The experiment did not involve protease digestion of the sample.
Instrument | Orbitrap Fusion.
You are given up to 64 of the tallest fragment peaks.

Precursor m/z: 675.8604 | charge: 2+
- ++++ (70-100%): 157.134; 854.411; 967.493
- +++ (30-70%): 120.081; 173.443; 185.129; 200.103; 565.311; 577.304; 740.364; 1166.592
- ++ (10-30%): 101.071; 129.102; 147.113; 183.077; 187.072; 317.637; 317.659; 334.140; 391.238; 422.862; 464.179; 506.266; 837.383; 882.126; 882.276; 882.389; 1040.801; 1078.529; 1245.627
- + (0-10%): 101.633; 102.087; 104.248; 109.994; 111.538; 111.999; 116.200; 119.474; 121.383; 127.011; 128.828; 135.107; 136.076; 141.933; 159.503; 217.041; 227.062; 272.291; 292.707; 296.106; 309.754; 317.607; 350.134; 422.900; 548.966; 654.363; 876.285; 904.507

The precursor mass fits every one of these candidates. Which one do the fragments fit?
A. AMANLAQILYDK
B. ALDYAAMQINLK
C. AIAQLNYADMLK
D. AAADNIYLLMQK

AIAQLNYADMLK, candidate C. Matching b and y ions: 1 for A, 3 for B, 9 for C and 1 for D.

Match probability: 0.99
Matched peaks: y7 at 854.411, y8 at 967.493, a2 at 157.134, b2 at 185.129, y10 at 1166.592, y6 at 740.364, int AQ at 200.103, y5 at 577.304, y9-NH3 at 1078.529, y4 at 506.266, int AD at 187.072, int NYAD at 464.179, y3 at 391.238, immonium Q at 101.071, y1-H2O at 129.102, y7-NH3 at 837.383, y1 at 147.113, int YAD at 350.134, immonium Y at 136.076